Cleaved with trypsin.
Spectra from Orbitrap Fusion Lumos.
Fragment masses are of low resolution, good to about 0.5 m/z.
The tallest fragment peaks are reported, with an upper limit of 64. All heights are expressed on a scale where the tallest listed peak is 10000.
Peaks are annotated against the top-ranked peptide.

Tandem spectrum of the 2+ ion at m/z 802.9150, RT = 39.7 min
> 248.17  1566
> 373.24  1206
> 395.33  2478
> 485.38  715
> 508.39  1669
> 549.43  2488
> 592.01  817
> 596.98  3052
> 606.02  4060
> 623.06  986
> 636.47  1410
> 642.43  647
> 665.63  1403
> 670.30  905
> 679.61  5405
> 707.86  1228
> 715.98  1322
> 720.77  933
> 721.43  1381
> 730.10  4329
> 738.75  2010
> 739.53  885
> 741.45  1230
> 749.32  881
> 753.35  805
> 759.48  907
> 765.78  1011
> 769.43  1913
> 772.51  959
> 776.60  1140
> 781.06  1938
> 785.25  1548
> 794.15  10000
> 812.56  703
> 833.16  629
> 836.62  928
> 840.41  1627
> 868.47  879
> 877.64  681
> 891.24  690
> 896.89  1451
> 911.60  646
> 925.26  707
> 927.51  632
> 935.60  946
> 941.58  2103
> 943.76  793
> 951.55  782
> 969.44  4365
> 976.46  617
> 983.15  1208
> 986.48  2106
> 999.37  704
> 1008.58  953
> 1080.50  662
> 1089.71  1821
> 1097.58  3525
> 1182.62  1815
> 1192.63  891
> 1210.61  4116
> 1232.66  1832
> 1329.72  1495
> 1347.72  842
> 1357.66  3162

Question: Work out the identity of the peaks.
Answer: 248.17 = y2, 373.24 = b3, 395.33 = y3, 485.38 = b8^2, 508.39 = y4, 549.43 = b9^2, 606.02 = b10^2, 636.47 = y5, 642.43 = a5, 670.30 = b5, 679.61 = b11^2, 730.10 = b12^2, 769.43 = b6, 794.15 = prec-H2O^2, 812.56 = a7, 836.62 = y7, 840.41 = b7, 935.60 = y8, 951.55 = b8-H2O, 969.44 = b8, 1080.50 = b9-NH3, 1097.58 = b9, 1182.62 = a10, 1192.63 = b10-H2O, 1210.61 = b10, 1232.66 = y10, 1329.72 = y11-H2O or a11, 1347.72 = y11, 1357.66 = b11

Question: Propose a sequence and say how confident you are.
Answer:
1. TRDHC(cam)VAEKLFTK (0.99)